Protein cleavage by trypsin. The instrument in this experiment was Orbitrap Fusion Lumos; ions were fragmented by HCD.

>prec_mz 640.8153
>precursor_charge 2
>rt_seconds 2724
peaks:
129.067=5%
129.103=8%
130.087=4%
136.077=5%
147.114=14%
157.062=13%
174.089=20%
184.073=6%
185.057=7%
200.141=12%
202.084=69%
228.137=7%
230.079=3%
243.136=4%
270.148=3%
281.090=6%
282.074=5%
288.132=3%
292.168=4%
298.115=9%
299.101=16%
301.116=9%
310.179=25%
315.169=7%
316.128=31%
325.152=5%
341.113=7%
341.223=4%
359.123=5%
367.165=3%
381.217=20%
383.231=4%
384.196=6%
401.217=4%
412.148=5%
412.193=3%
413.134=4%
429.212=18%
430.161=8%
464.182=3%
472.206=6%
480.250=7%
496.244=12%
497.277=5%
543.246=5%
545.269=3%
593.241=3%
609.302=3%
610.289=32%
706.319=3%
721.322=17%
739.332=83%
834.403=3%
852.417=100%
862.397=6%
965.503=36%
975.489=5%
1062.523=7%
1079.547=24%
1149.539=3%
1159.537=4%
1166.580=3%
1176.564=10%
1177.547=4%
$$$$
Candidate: NSNLLENDAYK, 0.99
Mods: none
Calculated monoisotopic mass: 1279.6044 Da
Share of listed intensity explained: 84%
Bond coverage: 10 of 10
Peak labels: y1-18 = 129.103, y1-17 = 130.087, imm Y = 136.077, y1 = 147.114, a2 = 174.089, b2-18 = 184.073, b2-17 = 185.057, int NL-28 = 200.141, b2 = 202.084, int NL = 228.137, int ND = 230.079, int LE = 243.136, a3 = 288.132, y2-18 = 292.168, b3-18 = 298.115, b3-17 = 299.101, int NDA = 301.116, y2 = 310.179, int SNL = 315.169, b3 = 316.128, int END-18 = 341.113, int NLL = 341.223, int END = 359.123, y3 = 381.217, a4 = 401.217, b4 = 429.212, int ENDA = 430.161, int NDAY = 464.182, int LEND = 472.206, y4 = 496.244, y5 = 610.289, y6-18 = 721.322, y6 = 739.332, y7-18 = 834.403, y7 = 852.417, y8 = 965.503, y9-17 = 1062.523, y9 = 1079.547, y10 = 1166.580